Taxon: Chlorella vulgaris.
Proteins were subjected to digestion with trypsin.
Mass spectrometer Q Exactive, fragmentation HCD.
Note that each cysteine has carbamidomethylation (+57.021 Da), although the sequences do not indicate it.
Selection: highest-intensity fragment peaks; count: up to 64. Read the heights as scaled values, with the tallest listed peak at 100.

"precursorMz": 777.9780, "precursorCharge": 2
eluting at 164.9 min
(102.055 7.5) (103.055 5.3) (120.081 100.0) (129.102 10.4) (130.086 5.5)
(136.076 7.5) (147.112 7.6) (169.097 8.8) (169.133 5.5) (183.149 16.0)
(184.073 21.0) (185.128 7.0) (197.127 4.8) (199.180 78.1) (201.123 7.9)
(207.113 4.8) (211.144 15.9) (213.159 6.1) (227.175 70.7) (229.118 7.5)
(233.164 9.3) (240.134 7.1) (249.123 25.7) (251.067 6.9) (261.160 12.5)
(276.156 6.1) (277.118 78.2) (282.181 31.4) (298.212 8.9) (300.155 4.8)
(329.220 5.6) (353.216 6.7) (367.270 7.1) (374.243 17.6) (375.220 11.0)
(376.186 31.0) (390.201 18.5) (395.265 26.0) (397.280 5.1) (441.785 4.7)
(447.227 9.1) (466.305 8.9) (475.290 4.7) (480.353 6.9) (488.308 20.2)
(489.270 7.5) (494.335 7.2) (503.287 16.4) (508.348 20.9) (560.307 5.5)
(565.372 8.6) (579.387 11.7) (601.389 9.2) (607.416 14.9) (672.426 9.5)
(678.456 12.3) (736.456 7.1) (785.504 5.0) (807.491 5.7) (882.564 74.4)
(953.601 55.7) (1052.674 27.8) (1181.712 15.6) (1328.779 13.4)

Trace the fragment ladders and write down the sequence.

The neutral mass is 1553.941 Da for the 2+ precursor at m/z 777.9780.

The y series is read from the C-terminus and starts from water plus a proton (19.018):
y1 147.112: +128.094 = K
y2 276.156: +129.044 = E
y3 375.220: +99.064 = V
y4 488.308: +113.088 = L/I
y5 601.389: +113.081 = L/I
y6 672.426: +71.037 = A
y7 785.504: +113.078 = L/I
y8 882.564: +97.060 = P
y9 953.601: +71.037 = A
y10 1052.674: +99.073 = V
y11 1181.712: +129.038 = E
y12 1328.779: +147.067 = F
Last y ion to MH+: 226.17 = tentatively L/I + L/I

b ions read from the N-terminal end; the starting point is a proton (1.007):
b2 227.175: +226.168 = tentatively L/I + L/I
b3 374.243: +147.068 = F
b4 503.287: +129.044 = E

These steps get as far as [226.168]FEVAPLALLVEK, leaving the gaps open. I and L are not distinguished.

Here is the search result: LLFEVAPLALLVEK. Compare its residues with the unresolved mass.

Gap 226.168 -> LL (226.168)
Total: 1553.943 Da calculated, 1553.941 Da from the precursor.

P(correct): 99%
Ions assigned: [(102.055, "imm E"), (120.081, "imm F"), (129.102, "y1-18"), (130.086, "y1-17"), (147.112, "y1"), (169.097, "AP internal"), (183.149, "PL-28 internal"), (185.128, "LA internal"), (199.180, "a2"), (201.123, "EV-28 internal"), (211.144, "PL internal"), (213.159, "LV internal"), (227.175, "b2"), (229.118, "EV internal"), (233.164, "LF-28 internal"), (249.123, "FE-28 internal"), (261.160, "LF internal"), (276.156, "y2"), (277.118, "FE internal"), (282.181, "APL internal"), (298.212, "LAL internal"), (300.155, "EVA internal"), (353.216, "APLA internal"), (374.243, "b3"), (375.220, "y3"), (376.186, "FEV internal"), (390.201, "LFE internal"), (395.265, "PLAL internal"), (397.280, "ALLV internal"), (441.785, "y8^2"), (475.290, "a4"), (488.308, "y4"), (489.270, "LFEV internal"), (503.287, "b4"), (508.348, "PLALL internal"), (601.389, "y5"), (607.416, "PLALLV internal"), (672.426, "y6"), (785.504, "y7"), (882.564, "y8"), (953.601, "y9"), (1052.674, "y10"), (1181.712, "y11"), (1328.779, "y12")]